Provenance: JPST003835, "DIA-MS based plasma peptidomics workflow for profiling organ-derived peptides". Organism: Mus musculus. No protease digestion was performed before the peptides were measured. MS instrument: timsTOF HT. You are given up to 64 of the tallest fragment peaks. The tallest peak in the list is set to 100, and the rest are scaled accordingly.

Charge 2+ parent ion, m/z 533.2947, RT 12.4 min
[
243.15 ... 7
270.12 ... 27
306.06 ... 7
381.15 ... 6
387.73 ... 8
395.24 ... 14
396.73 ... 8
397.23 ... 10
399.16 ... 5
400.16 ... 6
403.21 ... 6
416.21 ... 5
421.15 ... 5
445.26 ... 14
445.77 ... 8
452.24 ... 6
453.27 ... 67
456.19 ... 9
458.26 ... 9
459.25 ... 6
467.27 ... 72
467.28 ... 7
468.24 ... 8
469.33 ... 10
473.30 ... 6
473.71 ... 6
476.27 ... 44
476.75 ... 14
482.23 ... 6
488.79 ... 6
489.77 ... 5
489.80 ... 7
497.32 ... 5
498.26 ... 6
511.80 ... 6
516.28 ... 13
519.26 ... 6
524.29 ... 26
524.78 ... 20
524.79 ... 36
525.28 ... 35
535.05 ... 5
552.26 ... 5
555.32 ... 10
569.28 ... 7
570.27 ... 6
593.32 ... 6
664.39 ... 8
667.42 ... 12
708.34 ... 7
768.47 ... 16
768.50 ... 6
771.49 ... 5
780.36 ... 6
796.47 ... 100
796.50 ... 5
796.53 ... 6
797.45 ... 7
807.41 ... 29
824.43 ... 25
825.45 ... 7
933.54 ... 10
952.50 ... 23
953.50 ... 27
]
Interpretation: IQVRLGEHN, probability 90%; LQVRLGEHN, probability 5%
Mods: none | Chemical formula: C45H76N16O14 | Calculated mass: 1064.5727 Da | Matched intensity: 51% | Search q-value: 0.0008 | Neutral mass: 1064.575 Da
Peak identities (first sequence):
  270.12 y2
  381.15 y3-18
  399.16 y3
  456.19 y4
  458.26 b8-18(2+)
  467.27 b8(2+)
  468.24 y8-17(2+)
  469.33 a4
  476.75 y8(2+)
  497.32 b4
  524.29 precursor-18(2+)
  524.78 precursor-17(2+)
  569.28 y5
  667.42 b6
  708.34 y6-17
  768.47 a7
  796.47 b7
  807.41 y7-17
  824.43 y7
  933.54 b8
  952.50 y8
  953.50 y8+i